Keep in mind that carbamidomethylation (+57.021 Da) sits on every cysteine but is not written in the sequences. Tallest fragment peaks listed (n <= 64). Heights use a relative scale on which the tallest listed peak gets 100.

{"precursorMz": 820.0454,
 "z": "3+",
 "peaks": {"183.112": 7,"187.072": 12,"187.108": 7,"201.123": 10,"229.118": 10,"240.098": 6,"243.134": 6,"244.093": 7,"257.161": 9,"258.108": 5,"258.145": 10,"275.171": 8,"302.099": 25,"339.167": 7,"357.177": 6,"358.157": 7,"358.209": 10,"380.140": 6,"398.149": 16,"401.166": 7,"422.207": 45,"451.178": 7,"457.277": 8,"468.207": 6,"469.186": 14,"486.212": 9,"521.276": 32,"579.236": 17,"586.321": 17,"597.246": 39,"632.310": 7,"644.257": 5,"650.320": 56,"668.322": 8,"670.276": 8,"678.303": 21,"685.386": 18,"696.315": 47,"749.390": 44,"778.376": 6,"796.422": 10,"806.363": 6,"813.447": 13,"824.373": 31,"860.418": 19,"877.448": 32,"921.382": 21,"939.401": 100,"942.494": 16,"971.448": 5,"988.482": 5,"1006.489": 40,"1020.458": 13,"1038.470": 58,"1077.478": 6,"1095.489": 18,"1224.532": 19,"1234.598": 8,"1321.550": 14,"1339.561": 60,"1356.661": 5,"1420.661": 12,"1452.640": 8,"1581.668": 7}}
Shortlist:
1. EMHAQVQDVGEDLEQVEVM(+15.99)QK [99%]
Calculated mass: 2457.1152 Da; Matched intensity: 93%; Neutral mass: 2457.114 Da; Order not fixed by the main ion series: E1-H3, Q20-K21
Fragment assignments:
275.17  y2
422.21  y3
521.28  y4
650.32  y5
749.39  y6
877.45  y7
1006.49  y8
1234.60  y10
1420.66  y12
398.15  b3
469.19  b4
597.25  b5
696.32  b6
824.37  b7
939.40  b8
1038.47  b9
1095.49  b10
1224.53  b11
1339.56  b12
1452.64  b13
257.16  y2-H2O
258.15  y2-NH3
358.21  y3-CH4SO
457.28  y4-CH4SO
586.32  y5-CH4SO
632.31  y5-H2O
685.39  y6-CH4SO
813.45  y7-CH4SO
860.42  y7-NH3
942.49  y8-CH4SO
988.48  y8-H2O
1356.66  y12-CH4SO
380.14  b3-H2O
451.18  b4-H2O
579.24  b5-H2O
678.30  b6-H2O
806.36  b7-H2O
921.38  b8-H2O
1020.46  b9-H2O
1077.48  b10-H2O
1321.55  b12-H2O
668.32  a6
187.07  int. GE
201.12  int. DL-CO
229.12  int. DL
240.10  int. EQ-H2O
243.13  int. LE
244.09  int. QD
258.11  int. EQ
302.10  int. GED
339.17  int. EQV-H2O
357.18  int. EQV
401.17  int. DVGE

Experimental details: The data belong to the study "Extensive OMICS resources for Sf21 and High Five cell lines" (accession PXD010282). Species listed for the study: Spodoptera frugiperda and Trichoplusia ni. Experimental condition: strain: High Five; material: cells; extract: tryptic peptides, high pH reversed-phase prefractionated; method: MaxQuant Andromeda peak list, HCD FTMS. Proteolysis: trypsin. Where isotope peaks gave a fragment's charge, it was converted to its singly charged m/z.